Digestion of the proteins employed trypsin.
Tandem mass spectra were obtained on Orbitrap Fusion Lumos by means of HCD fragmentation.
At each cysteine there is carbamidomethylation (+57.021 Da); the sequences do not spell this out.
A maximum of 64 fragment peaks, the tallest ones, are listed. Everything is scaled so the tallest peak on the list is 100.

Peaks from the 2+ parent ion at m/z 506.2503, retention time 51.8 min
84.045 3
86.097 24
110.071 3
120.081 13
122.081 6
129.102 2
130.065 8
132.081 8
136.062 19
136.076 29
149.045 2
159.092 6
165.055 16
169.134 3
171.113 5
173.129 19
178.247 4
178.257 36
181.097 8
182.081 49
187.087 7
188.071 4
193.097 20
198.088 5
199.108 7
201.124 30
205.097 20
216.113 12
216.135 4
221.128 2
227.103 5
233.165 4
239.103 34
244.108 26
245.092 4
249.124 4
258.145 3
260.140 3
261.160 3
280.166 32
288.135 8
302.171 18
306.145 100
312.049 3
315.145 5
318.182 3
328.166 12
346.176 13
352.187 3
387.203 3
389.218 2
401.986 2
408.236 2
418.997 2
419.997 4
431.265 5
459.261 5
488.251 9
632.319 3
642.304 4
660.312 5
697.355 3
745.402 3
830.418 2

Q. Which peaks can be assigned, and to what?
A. Imm-L/I = 86.097 | Imm-F = 120.081 | Imm-Y = 136.076 | Imm-W = 159.092 | y1+ = 182.081 | a2+ = 216.113 | y2+ = 239.103 | b2+ = 244.108 | b3+ = 315.145 | FLG internal = 318.182 | PTF-H2O internal = 328.166 | PTF internal = 346.176 | y3+ = 352.187 | PTFL internal = 459.261 | a6+ = 632.319 | b6-H2O+ = 642.304 | b6+ = 660.312 | y6+ = 697.355 | b8+ = 830.418

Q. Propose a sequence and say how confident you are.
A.
1) GWAPTFLGY (secure, 98%)

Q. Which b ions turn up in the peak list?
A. b2, b3, b6 and b8.